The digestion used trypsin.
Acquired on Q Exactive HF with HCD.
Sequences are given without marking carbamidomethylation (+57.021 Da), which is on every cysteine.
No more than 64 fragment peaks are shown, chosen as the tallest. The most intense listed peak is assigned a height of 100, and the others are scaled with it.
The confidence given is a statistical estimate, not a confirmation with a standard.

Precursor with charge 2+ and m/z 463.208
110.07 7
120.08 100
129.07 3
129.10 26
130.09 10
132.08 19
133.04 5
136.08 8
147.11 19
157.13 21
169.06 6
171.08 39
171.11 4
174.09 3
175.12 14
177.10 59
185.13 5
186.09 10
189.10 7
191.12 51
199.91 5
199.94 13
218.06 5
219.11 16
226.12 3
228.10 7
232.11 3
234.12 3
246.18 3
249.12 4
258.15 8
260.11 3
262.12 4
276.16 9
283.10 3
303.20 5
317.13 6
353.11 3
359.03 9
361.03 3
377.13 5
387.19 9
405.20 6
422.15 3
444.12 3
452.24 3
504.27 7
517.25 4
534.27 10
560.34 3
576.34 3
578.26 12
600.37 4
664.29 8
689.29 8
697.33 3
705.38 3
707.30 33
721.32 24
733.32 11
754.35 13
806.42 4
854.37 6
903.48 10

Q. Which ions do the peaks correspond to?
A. 120.08: F immonium; 129.10: y1-H2O; 130.09: y1-NH3; 133.04: C(cam) immonium; 147.11: y1; 191.12: a2; 219.11: b2; 246.18: y2; 303.20: y3; 317.13: internal CGV; 578.26: y5; 689.29: y6-H2O; 707.30: y6; 854.37: y7

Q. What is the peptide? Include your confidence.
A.
  AFEDCGVK [99%]

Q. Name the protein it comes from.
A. Sterol carrier protein 2 (GEV33_005978, A0A8J6HNJ2), residues 1294 to 1301.

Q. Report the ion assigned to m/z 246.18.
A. Ion: y2. m/z: 246.18. Corresponds to the last 2 residues (VK), charge 1+.

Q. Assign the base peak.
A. The peak at m/z 120.08 is F immonium: the immonium ion of phenylalanine.

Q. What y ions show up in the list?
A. y1, y2, y3, y5, y6 and y7.